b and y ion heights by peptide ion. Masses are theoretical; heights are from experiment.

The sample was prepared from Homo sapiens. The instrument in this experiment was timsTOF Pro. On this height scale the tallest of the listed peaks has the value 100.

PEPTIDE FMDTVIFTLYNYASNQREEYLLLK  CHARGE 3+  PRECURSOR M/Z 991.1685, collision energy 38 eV
	(279.116;100.0) (b2)
	(373.281;60.6) (y3)
	(394.143;69.7) (b3)
	(495.191;65.6) (b4)
	(594.259;37.7) (b5)
	(707.343;49.2) (b6)
	(854.412;62.3) (b7)
	(870.949;72.9) (y14^2+)
	(952.481;77.9) (y15^2+)
	(955.459;63.9) (b8)
	(1059.547;60.6) (y17^2+)
	(1133.081;51.7) (y18^2+)
	(1189.623;45.1) (y19^2+)
	(1191.673;34.4) (y9)
	(1239.157;52.4) (y20^2+)
	(1347.195;24.6) (y22^2+)

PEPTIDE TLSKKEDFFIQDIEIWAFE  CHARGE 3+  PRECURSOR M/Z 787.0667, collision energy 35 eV
	(295.129;25.5) (y2)
	(552.245;76.4) (y4)
	(558.361;100.0) (b5)
	(665.329;83.0) (y5)
	(847.935;86.8) (b14^2+)
	(904.477;48.1) (b15^2+)
	(949.499;44.3) (b8)
	(997.517;59.4) (b16^2+)
	(1033.036;100.0) (b17^2+)

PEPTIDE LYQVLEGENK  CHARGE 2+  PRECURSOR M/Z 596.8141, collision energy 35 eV
	(261.156;100.0) (y2)
	(277.155;73.7) (b2)
	(405.213;26.3) (b3)
	(447.220;86.0) (y4)
	(504.282;18.4) (b4)
	(576.262;60.5) (y5)
	(689.346;62.3) (y6)
	(788.415;60.5) (y7)
	(916.473;89.5) (y8)

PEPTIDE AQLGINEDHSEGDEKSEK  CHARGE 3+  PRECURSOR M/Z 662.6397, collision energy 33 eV
	(313.187;100.0) (b3)
	(491.282;75.4) (y4)
	(726.378;6.9) (b7)
	(752.313;74.6) (y13^2+)
	(808.855;84.6) (y14^2+)
	(837.366;95.4) (y15^2+)
	(893.908;92.3) (y16^2+)
	(1260.534;16.9) (y11)

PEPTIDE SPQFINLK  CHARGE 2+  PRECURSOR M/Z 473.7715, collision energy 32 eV
	(260.197;96.0) (y2)
	(313.151;80.5) (b3)
	(374.240;100.0) (y3)
	(460.219;33.5) (b4)
	(487.324;51.0) (y4)
	(634.392;38.3) (y5)
	(762.451;35.6) (y6)

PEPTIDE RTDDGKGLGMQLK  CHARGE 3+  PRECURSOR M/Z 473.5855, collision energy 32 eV
	(373.183;70.0) (b3)
	(488.210;100.0) (b4)
	(519.296;67.5) (y4)
	(545.231;87.5) (b5)
	(576.317;82.5) (y5)
	(673.326;55.8) (b6)
	(730.348;38.3) (b7)
	(746.423;44.2) (y7)
	(900.453;37.5) (b9)

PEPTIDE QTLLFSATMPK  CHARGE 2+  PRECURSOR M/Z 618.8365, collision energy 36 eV
	(244.166;68.8) (y2)
	(375.206;100.0) (y3)
	(456.282;28.1) (b4)
	(547.291;34.8) (y5)
	(634.323;33.5) (y6)
	(781.391;8.9) (y7)
	(862.467;4.5) (b8)
	(894.475;26.8) (y8)
	(1007.559;16.1) (y9)
	(1108.607;21.0) (y10)

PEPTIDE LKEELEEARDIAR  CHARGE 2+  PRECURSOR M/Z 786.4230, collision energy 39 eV
	(359.240;100.0) (y3)
	(500.271;71.2) (b4)
	(742.398;64.4) (b6)
	(871.441;70.1) (b7)
	(942.478;36.8) (b8)
	(1213.606;26.4) (b10)
	(1397.727;67.8) (b12)

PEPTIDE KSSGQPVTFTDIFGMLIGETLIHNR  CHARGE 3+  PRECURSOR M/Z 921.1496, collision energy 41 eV
	(426.221;100.0) (y3)
	(488.246;35.9) (b5)
	(526.796;71.0) (y9^2+)
	(631.325;87.8) (b12^2+)
	(648.858;65.6) (y11^2+)
	(652.389;23.7) (y5)
	(733.370;74.0) (b14^2+)
	(753.437;26.7) (y6)
	(807.445;85.5) (y14^2+)
	(911.974;80.2) (b17^2+)
	(939.501;54.2) (y8)
	(940.485;61.8) (b18^2+)
	(1033.531;42.7) (b10)
	(1039.541;99.2) (y18^2+)
	(1052.585;26.0) (y9)
	(1137.601;64.9) (y20^2+)
	(1165.669;33.6) (y10)
	(1465.732;22.9) (b14)

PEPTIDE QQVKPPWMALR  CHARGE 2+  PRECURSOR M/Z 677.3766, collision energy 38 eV
	(257.124;100.0) (b2)
	(864.473;65.5) (b7)
	(870.465;64.8) (y7)
	(998.560;64.2) (y8)
	(1097.629;33.8) (y9)

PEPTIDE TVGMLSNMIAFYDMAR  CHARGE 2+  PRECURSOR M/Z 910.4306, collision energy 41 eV
	(258.145;17.2) (b3)
	(377.197;26.9) (y3)
	(389.185;18.7) (b4)
	(492.223;32.4) (y4)
	(502.269;25.9) (b5)
	(589.301;7.5) (b6)
	(655.287;28.4) (y5)
	(703.344;2.5) (b7)
	(802.355;35.7) (y6)
	(834.385;47.4) (b8)
	(873.392;100.0) (y7)
	(947.469;12.0) (b9)
	(986.476;25.2) (y8)
	(1018.506;11.2) (b10)
	(1117.517;11.0) (y9)
	(1231.560;12.7) (y10)
	(1318.592;49.1) (y11)
	(1431.676;5.2) (y12)